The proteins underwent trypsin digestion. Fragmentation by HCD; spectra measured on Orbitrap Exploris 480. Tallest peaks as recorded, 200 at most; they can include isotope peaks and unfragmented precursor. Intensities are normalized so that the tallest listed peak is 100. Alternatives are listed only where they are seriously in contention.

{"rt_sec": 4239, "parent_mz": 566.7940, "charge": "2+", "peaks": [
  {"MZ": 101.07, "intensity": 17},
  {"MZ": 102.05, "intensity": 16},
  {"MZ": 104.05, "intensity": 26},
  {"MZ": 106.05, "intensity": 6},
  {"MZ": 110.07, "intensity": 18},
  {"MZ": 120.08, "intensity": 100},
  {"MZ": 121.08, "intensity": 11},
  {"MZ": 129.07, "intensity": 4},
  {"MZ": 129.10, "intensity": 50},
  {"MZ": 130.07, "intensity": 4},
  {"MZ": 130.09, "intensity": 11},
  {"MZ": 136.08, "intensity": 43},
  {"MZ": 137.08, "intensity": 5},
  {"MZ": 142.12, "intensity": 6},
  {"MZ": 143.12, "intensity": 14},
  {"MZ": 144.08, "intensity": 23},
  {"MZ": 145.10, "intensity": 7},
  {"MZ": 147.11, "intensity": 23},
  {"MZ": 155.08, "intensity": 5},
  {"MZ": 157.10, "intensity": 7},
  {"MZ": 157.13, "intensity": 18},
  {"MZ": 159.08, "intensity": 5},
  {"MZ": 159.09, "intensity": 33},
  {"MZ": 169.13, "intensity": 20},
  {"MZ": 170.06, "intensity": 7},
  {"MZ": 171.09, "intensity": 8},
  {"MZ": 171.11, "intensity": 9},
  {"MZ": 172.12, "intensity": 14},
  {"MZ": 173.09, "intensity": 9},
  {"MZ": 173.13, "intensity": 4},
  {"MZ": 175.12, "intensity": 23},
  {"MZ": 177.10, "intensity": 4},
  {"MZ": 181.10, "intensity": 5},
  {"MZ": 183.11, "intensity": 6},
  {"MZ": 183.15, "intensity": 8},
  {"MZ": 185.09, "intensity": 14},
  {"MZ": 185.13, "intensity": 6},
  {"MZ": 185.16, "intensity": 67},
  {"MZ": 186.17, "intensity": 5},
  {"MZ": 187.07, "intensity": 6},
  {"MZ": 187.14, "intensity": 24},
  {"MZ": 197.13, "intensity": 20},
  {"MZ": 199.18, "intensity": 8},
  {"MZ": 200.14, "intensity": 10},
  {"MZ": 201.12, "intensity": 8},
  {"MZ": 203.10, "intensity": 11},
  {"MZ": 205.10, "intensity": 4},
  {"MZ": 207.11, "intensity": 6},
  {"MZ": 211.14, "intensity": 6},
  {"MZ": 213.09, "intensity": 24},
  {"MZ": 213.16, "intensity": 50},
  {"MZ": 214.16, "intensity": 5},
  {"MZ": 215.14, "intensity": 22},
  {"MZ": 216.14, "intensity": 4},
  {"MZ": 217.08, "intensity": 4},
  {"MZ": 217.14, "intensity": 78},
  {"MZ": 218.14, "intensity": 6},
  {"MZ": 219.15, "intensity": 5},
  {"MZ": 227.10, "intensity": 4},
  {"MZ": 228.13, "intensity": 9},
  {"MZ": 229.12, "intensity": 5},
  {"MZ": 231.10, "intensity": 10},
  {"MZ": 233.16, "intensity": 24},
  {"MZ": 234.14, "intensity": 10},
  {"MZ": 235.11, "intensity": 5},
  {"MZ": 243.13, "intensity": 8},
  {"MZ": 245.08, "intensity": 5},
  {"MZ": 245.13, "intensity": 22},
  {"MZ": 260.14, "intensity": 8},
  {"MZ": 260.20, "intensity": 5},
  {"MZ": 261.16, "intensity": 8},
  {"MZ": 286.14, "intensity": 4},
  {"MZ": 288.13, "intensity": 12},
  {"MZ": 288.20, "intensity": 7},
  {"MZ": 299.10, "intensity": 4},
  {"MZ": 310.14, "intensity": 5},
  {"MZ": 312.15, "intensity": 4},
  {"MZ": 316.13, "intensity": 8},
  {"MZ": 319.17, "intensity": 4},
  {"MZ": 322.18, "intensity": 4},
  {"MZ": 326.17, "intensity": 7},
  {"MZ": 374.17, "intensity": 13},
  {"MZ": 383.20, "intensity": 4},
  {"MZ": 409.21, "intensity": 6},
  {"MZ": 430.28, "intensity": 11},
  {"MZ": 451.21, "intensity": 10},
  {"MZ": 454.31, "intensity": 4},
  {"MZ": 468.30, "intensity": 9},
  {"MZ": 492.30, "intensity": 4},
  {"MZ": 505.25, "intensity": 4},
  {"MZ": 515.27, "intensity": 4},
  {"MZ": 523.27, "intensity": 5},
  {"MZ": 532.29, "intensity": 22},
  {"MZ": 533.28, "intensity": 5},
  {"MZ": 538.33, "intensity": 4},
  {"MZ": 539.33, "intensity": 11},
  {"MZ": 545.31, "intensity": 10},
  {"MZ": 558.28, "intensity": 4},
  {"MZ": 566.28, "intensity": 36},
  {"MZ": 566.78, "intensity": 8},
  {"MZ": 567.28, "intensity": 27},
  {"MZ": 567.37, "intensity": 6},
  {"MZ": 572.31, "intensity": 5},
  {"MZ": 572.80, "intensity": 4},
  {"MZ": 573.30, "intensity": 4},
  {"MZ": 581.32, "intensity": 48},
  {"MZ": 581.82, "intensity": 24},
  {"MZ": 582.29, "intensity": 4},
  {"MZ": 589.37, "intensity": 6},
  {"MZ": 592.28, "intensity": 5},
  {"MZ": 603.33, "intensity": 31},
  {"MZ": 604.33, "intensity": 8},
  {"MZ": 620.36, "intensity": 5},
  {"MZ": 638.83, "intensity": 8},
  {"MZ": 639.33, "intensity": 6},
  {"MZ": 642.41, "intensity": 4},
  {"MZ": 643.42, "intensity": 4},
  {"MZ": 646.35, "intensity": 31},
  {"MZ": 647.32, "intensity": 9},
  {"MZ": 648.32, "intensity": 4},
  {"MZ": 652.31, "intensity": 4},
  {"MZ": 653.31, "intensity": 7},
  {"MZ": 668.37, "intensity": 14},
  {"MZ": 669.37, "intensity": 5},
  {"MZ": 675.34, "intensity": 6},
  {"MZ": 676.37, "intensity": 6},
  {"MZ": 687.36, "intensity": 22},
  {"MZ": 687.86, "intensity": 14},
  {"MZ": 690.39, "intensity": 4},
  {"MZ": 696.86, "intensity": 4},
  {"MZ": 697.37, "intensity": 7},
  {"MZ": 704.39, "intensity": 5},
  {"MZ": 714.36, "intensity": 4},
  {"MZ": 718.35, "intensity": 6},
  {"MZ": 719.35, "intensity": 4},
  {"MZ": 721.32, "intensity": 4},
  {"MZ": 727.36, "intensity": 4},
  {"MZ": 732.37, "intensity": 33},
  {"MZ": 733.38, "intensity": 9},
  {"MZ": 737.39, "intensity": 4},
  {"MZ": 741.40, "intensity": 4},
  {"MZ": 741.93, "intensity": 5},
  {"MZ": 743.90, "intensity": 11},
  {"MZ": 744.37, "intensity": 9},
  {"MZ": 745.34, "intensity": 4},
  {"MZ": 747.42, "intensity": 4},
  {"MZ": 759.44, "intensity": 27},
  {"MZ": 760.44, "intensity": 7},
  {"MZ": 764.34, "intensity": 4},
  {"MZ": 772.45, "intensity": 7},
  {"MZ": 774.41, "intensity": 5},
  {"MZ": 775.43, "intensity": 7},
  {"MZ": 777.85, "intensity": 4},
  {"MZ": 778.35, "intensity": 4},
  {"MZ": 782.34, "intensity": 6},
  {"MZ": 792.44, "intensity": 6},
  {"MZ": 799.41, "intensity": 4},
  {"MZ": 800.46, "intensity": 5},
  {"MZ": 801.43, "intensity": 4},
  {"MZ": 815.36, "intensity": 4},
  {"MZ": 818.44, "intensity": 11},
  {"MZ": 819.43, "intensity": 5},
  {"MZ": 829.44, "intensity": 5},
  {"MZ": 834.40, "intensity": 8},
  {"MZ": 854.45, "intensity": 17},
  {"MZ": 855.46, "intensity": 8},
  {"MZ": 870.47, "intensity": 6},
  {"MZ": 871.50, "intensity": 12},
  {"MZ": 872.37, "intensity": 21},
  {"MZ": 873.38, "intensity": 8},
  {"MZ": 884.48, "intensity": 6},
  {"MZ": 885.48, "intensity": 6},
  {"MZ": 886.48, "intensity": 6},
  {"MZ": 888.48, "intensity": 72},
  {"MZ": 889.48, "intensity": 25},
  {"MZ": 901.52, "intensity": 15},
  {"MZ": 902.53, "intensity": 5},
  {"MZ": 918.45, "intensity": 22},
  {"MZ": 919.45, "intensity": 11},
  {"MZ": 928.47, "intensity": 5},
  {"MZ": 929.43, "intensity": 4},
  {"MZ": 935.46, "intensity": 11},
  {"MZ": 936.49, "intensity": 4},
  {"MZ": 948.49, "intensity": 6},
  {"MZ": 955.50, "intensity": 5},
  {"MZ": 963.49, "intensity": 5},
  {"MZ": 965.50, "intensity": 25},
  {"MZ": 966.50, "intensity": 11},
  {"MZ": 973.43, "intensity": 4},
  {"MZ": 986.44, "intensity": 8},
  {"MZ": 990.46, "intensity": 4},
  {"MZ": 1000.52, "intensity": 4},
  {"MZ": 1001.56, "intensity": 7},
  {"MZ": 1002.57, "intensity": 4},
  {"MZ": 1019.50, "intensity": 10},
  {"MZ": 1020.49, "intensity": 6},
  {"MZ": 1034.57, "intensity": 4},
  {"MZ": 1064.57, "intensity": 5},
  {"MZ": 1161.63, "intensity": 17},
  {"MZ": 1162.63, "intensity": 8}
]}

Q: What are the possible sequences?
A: ITWEAPLM(+15.99)R
ID confidence: very high

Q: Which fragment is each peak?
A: imm. E (102.05); imm. M (104.05); imm. W (159.09); y1 (175.12); a2 (187.14); b2-H2O (197.13); b2 (215.14); b3-H2O (383.20); y7-NH3++ (451.21); y4-CH4SO (468.30); y4 (532.29); y5-CH4SO (539.33); precursor-NH3++ (558.28); y5 (603.33); y5 iso1 (604.33); y6-CH4SO (668.37); y6-CH4SO iso1 (669.37); y6-H2O (714.36); y6 (732.37); y6 iso1 (733.38); y7-CH4SO (854.45); y7-CH4SO iso1 (855.46); y7 (918.45); y7 iso1 (919.45); y8-CH4SO (955.50); y8 (1019.50); y8 iso1 (1020.49)
Probable second peptide in the scan: VILPDPVFNDQKVSK, 3+, precursor 566.98. Ions: y1 (147.11); b2 (213.16); y2 (234.14); b5 (538.33); y6 (704.39); y7 (818.44); y8 (965.50); y9 (1064.57); y10 (1161.63)